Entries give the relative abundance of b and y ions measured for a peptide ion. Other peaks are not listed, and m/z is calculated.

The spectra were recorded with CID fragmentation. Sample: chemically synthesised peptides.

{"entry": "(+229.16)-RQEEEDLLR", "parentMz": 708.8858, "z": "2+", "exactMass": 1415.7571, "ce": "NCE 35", "mz": [288.203, 386.271, 387.703, 401.287, 451.232, 508.746, 514.330, 516.314, 565.288, 621.830, 643.372, 645.357, 772.415, 774.399, 901.458, 903.442, 1016.485, 1031.500, 1129.569, 1242.653], "I": [3, 12, 3, 81, 3, 35, 6, 23, 18, 19, 18, 22, 19, 19, 20, 6, 100, 11, 9, 22], "ann": ["y(2)", "b(1)", "y(6)^2", "y(3)", "b(5)^2", "b(6)^2", "b(2)", "y(4)", "b(7)^2", "b(8)^2", "b(3)", "y(5)", "b(4)", "y(6)", "b(5)", "y(7)", "b(6)", "y(8)", "b(7)", "b(8)"]}

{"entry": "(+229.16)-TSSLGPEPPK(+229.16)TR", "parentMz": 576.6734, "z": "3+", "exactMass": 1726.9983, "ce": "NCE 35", "mz": [331.218, 365.742, 414.269, 505.282, 527.316, 555.827, 612.369, 618.366, 675.387, 699.401, 726.927, 730.477, 777.451, 827.530, 901.483], "I": [1, 1, 100, 2, 3, 8, 1, 4, 5, 4, 1, 1, 1, 3, 26], "ann": ["b(1)", "y(4)^2", "y(5)^2", "b(3)", "y(7)^2", "y(8)^2", "y(9)^2", "b(4)", "b(5)", "y(11)^2", "b(10)^2", "y(4)", "b(11)^2", "y(5)", "b(7)"]}

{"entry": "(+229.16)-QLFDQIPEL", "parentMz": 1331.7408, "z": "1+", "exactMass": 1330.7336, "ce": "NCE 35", "mz": [471.281, 618.381, 733.408, 861.435, 974.519, 1071.604, 1200.646], "I": [2, 3, 31, 50, 100, 1, 10], "ann": ["y(4)", "b(3)", "b(4)", "y(7)", "y(8)", "b(7)", "b(8)"]}

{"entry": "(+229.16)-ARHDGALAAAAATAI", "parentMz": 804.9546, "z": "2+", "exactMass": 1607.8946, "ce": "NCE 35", "mz": [457.308, 475.772, 511.291, 546.809, 582.328, 594.367, 617.846, 653.365, 659.372, 703.889, 709.394, 739.407, 766.416, 772.456, 837.453, 950.537, 1021.574, 1092.611, 1163.648, 1234.685, 1305.723], "I": [3, 5, 15, 31, 55, 2, 92, 100, 1, 60, 34, 52, 1, 22, 3, 6, 7, 9, 6, 5, 6], "ann": ["b(2)", "b(7)^2", "b(8)^2", "b(9)^2", "b(10)^2", "b(3)", "b(11)^2", "b(12)^2", "y(8)", "b(13)^2", "b(4)", "b(14)^2", "b(5)", "y(9)", "b(6)", "b(7)", "b(8)", "b(9)", "b(10)", "b(11)", "b(12)"]}

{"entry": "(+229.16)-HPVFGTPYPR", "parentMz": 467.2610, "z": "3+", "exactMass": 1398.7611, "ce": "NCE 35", "mz": [232.645, 266.648, 272.172, 282.179, 317.171, 355.713, 367.229, 384.224, 419.216, 434.748, 435.235, 517.277, 532.288, 563.350, 564.806, 633.336, 690.357, 710.419, 767.440, 837.425, 868.488], "I": [8, 25, 8, 81, 6, 39, 97, 33, 8, 17, 22, 42, 100, 56, 19, 11, 39, 6, 3, 75, 6], "ann": ["b(2)^2", "y(4)^2", "y(2)", "b(3)^2", "y(5)^2", "b(4)^2", "b(1)", "b(5)^2", "y(7)^2", "b(6)^2", "y(3)", "y(9)^2", "y(4)", "b(3)", "b(8)^2", "y(5)", "y(6)", "b(4)", "b(5)", "y(7)", "b(6)"]}

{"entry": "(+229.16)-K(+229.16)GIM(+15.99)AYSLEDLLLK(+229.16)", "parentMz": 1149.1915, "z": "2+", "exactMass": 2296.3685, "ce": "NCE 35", "mz": [376.276, 489.360, 587.428, 715.528, 791.931, 830.555, 904.569, 1582.855, 1710.955, 1809.023, 1922.107], "I": [20, 20, 20, 100, 20, 20, 20, 80, 20, 20, 20], "ann": ["y(1)", "y(2)", "b(1)", "y(4)", "b(10)^2", "y(5)", "b(4)", "b(10)", "y(13)", "b(12)", "b(13)"]}